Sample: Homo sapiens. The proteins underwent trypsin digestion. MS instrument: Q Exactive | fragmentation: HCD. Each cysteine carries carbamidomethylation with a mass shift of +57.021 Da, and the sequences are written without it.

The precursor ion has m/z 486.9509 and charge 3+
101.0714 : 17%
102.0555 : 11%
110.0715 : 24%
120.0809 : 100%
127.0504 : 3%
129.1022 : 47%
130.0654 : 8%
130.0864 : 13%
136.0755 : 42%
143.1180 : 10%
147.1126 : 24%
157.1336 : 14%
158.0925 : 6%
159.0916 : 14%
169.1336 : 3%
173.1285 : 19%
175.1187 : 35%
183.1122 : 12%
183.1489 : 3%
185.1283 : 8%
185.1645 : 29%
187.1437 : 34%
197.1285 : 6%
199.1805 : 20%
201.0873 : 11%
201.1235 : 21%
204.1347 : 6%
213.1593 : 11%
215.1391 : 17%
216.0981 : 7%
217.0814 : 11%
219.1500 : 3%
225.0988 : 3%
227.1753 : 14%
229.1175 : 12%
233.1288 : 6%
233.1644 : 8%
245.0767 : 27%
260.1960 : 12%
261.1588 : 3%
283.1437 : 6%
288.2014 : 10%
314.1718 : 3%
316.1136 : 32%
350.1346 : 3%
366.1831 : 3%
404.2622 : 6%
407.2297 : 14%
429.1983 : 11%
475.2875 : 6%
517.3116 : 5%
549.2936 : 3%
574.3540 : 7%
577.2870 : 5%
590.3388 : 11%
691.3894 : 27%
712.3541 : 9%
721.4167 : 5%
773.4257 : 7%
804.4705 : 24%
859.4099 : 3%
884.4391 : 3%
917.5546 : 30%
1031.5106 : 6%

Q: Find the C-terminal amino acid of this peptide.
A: R, that is, arginine.

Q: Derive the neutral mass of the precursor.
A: 1457.831 Da, which is the difference m/z − 1.00728 multiplied by 3.

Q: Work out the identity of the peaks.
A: 102.06 -> immonium E | 158.09 -> y1-NH3 | 159.09 -> immonium W | 175.12 -> y1 | 201.12 -> a2 | 229.12 -> b2 | 314.17 -> internal EAI | 316.11 -> internal DEA | 404.26 -> y3 | 429.20 -> b4 | 590.34 -> y4 | 691.39 -> y5 | 804.47 -> y6 | 917.55 -> y7

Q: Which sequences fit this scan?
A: IDEAILITWTKR
Reliability: 0.99

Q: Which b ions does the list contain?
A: b2 and b4.

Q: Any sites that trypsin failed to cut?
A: The chain stayed uncut after K11, which makes 1.

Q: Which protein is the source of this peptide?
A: Hexokinase-1 (HK1, P19367), residues 163 to 174.